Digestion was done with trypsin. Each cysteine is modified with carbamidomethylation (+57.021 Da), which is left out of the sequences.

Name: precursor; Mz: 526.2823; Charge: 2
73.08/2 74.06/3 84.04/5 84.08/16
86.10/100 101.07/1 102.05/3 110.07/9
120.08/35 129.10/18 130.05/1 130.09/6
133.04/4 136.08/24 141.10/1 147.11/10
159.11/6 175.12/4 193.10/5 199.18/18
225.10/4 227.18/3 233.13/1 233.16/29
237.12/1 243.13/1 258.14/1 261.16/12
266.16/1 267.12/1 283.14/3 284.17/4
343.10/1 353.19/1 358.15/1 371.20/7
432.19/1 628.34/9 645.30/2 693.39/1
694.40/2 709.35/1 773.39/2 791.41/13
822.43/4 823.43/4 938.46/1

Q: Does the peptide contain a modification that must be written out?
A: No, nothing to report.

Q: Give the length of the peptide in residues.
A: The peptide is 9 residues long.

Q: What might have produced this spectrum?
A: LFYTGVSHK
Assignment confidence: 0.99
Competing matches: none

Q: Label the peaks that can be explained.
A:
147.11	y1
284.17	y2
371.20	y3
628.34	y6
791.41	y7
261.16	b2
129.10	y1-H2O
130.09	y1-NH3
266.16	y2-H2O
353.19	y3-H2O
773.39	y7-H2O
233.16	a2
225.10	internal SH
258.14	internal TGV
74.06	imm T
84.08	imm K-NH3
86.10	imm L/I
110.07	imm H
120.08	imm F
136.08	imm Y

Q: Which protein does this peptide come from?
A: Elongation factor G (fusA, P56002, Helicobacter pylori), residues 31 to 39.

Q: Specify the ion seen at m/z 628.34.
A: The peak at m/z 628.34 belongs to y6, i.e. the last 6 residues (TGVSHK), charge 1+.

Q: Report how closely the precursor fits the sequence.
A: The expected m/z is 526.2822, making the error +0.2 ppm.